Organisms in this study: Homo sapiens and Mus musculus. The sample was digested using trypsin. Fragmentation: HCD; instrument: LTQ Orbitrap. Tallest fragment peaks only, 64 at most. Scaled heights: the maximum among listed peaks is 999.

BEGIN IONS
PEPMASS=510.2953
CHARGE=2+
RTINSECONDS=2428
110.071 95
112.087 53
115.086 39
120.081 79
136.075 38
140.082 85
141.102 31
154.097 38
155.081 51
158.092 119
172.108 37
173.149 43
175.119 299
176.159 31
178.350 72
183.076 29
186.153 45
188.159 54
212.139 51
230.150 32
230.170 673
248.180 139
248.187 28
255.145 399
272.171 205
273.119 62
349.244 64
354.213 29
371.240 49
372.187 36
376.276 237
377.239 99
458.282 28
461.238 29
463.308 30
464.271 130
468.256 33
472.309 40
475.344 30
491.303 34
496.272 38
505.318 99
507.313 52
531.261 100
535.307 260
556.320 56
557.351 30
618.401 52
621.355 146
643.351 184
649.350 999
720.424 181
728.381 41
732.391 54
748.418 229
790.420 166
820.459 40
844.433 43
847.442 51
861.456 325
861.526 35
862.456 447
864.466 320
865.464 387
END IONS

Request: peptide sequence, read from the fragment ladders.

Precursor m/z = 510.2953, charge = 2+, neutral mass = 1018.576 Da.

y ladder, read from the C-terminal end, beginning with water plus a proton (19.018):
y1 175.119: +156.101 = R
y2 272.171: +97.052 = P
y3 371.240: +99.069 = V
y5 556.320: +185.080 = a mass that would fit A + N, or G + Q
y6 643.351: +87.031 = S
Interval from the last y ion to the full peptide (MH+): 376.23 = F with the terminal +229.16

b ions in order from the N-terminus, measured from a proton (1.007):
b1 377.239: +376.232 = F with the terminal +229.16
b2 464.271: +87.032 = S
b3 535.307: +71.036 = A
b4 649.350: +114.043 = N
b5 748.418: +99.068 = V
What is left from the last b ion to MH+ less water: 253.15 = a mass that would fit P + R

Matched to [TMT6plex]-FSANVPR, 1018.576 Da calc.

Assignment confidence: secure
Fragment annotation:
112.087,immonium R-NH3
120.081,immonium F
158.092,y1-NH3+
175.119,y1+
230.170,cleaved tag
255.145,y2-NH3+
272.171,y2+
273.119,int. SAN
349.244,a1+
354.213,y3-NH3+
371.240,y3+
372.187,int. SANV
377.239,b1+
464.271,b2+
468.256,y4-NH3+
507.313,a3+
535.307,b3+
556.320,y5+
621.355,a4+
643.351,y6+
649.350,b4+
720.424,a5+
748.418,b5+